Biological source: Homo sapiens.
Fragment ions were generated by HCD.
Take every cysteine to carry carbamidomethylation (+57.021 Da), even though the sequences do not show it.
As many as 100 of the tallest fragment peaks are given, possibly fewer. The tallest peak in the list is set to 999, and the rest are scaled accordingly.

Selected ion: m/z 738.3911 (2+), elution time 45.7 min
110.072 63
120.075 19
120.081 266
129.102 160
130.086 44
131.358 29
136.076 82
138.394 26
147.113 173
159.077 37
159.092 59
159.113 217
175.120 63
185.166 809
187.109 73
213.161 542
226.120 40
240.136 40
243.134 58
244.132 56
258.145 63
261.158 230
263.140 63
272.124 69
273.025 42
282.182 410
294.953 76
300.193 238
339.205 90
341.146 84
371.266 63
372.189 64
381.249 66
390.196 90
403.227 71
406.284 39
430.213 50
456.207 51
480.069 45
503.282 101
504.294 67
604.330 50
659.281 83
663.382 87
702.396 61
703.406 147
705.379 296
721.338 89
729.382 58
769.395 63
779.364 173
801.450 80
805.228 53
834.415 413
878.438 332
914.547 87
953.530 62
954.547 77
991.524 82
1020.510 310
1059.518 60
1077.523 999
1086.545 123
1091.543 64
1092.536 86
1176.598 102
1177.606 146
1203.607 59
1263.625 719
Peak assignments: 129.10 = y1-H2O, 130.09 = y1-NH3, 147.11 = y1, 159.09 = Imm-W, 159.11 = int VS-CO, 185.17 = a2, 187.11 = int VS, 213.16 = b2, 243.13 = int LE, 244.13 = y2-NH3, 261.16 = y2, 282.18 = b3-H2O, 300.19 = b3, 372.19 = y3-H2O, 381.25 = b4-H2O, 390.20 = y3, 503.28 = y4, 604.33 = y5, 705.38 = y6, 729.38 = prec-H2O²⁺, 834.42 = y7, 1020.51 = y8, 1059.52 = y9-H2O, 1077.52 = y9, 1176.60 = y10, 1177.61 = y10 iso1, 1263.63 = y11
Sequences that fit:
1. LVSVGWETTLENK (highly likely, 90%)
Mods: none
Elemental formula: C66H106N16O22
Theoretical neutral mass: 1474.7668 Da
Mass error: +0.6 ppm
Bond coverage: 11 of 12
From protein: Neurotrophin receptor-interacting factor homolog (ZNF274, Q96GC6)
Protein positions: 323-335
Neutral mass: 1474.768 Da
Order not shown by the fragments: L1-V2